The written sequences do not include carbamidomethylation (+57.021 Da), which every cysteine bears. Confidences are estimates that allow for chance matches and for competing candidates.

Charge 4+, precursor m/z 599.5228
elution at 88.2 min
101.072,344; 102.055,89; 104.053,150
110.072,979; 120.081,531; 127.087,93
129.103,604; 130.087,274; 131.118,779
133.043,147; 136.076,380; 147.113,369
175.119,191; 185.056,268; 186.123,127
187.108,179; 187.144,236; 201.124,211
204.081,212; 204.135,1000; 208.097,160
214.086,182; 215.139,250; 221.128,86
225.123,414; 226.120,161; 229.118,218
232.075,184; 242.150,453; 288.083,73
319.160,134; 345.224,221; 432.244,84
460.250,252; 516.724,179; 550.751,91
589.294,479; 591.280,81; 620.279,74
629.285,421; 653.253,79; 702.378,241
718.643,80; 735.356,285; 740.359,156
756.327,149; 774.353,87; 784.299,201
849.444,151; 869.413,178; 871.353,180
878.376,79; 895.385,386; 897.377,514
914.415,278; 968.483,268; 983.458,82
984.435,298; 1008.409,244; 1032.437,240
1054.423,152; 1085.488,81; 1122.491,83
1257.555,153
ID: LQN[Deamidated]GDLDHMIPQHCSSELDGK (confidence 90%)
Modifications: deamidation on N3 | Calculated mass: 2394.0580 Da | Mass error: +1.7 ppm | Explained intensity: 47% | Protein match: Metal cation symporter ZIP14 (SLC39A14, Q15043) | Location: 277-297 | Protein's organism: Homo sapiens
Annotated peaks:
  101.072 imm(Q)
  102.055 imm(E)
  104.053 imm(M)
  110.072 imm(H)
  129.103 y1-H2O
  130.087 y1-NH3
  133.043 imm(C(cam))
  147.113 y1
  186.123 y2-H2O
  187.108 y2-NH3
  204.135 y2
  225.123 b2-NH3
  242.150 b2
  288.083 int. N[Deamidated]GD
  319.160 y3
  432.244 y4
  516.724 y9(2+)
  620.279 y11-H2O(2+)
  629.285 y11(2+)
  718.643 y19(3+)
  735.356 y7
  895.385 y8
  1008.409 b9-NH3
  1032.437 y9
  1257.555 y11

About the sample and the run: The sample material stems from Homo sapiens. Recorded for this sample: strain: MCF7; material: cell line. Cleaved with trypsin. Acquired with HCD fragmentation.